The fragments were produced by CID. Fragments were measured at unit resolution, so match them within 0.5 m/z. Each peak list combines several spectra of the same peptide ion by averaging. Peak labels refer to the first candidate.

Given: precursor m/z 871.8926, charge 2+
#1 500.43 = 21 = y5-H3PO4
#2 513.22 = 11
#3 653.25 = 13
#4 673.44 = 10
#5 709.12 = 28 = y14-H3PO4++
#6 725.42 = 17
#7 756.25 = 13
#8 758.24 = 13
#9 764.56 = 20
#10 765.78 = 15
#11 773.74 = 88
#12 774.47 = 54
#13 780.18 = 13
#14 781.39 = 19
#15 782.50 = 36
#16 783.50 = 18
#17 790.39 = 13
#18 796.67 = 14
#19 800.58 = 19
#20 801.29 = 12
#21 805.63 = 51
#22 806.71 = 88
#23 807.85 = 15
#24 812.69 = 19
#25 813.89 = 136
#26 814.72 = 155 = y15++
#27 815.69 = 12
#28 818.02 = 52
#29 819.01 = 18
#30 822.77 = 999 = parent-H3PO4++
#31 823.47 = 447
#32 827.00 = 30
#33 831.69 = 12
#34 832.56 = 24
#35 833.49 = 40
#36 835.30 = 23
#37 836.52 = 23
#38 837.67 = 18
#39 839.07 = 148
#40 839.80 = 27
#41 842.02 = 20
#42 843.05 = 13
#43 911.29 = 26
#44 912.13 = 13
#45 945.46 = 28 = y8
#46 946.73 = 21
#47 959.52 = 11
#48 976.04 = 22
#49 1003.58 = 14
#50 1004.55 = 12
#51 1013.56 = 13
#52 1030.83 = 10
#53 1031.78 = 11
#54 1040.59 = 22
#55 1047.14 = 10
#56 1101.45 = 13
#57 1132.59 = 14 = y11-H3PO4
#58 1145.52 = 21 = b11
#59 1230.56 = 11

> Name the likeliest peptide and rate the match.
NNANVEGVTMDGS[Phospho]VKK - 95%; alternatively NNANVEGVT[Phospho]MDGSVKK - 5%
Same sequence; the site is what is uncertain.

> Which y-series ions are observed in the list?
y8 and y15.

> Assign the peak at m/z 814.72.
Peak at m/z 814.72, assigned y15++: the last 15 residues (NANVEGVTMDGSVKK), charge 2+.

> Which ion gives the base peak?
m/z 822.77, ion parent-H3PO4++, the whole peptide after loss of phosphoric acid.

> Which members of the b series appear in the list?
b11.